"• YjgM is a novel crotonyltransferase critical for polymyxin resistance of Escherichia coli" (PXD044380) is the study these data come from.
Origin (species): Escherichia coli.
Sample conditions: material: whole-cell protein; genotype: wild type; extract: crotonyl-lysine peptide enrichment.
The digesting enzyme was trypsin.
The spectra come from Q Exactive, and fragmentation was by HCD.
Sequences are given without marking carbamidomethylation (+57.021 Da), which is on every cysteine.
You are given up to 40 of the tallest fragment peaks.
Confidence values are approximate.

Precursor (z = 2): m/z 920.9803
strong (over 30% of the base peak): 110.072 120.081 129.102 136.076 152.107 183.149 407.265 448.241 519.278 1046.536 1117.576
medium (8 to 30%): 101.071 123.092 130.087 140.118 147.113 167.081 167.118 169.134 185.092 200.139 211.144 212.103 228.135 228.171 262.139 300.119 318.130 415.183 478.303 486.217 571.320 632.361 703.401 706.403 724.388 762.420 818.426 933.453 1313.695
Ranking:
#1 TTDPLK[Crotonyl]ALDDAIASVDK (prob. 0.99)
PTMs: crotonylation on K6 | Elemental formula: C80H133N19O30 | Monoisotopic mass: 1839.9466 Da | Mass error: -0.3 ppm | Explained intensity: 57% | Backbone bonds with an ion: 13 of 16 | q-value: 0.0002 | Protein match: Flagellin (fliC, P04949) | Taxon: Escherichia coli | Precursor neutral mass: 1839.946 Da | Stretches of unproven order: T1-D3, S14-V15
Marked peaks: 147.113 = y1, 262.139 = y2, 448.241 = y4, 519.278 = y5, 632.361 = y6, 703.401 = y7, 818.426 = y8, 933.453 = y9, 1046.536 = y10, 1117.576 = y11, 1313.695 = y12, 762.420 = y14^2+, 318.130 = b3, 415.183 = b4, 724.388 = b6, 129.102 = y1-18, 130.087 = y1-17, 185.092 = b2-18, 300.119 = b3-18, 183.149 = PL-28 internal, 211.144 = PL internal, 407.265 = PLK[Crotonyl] internal, 478.303 = PLK[Crotonyl]A internal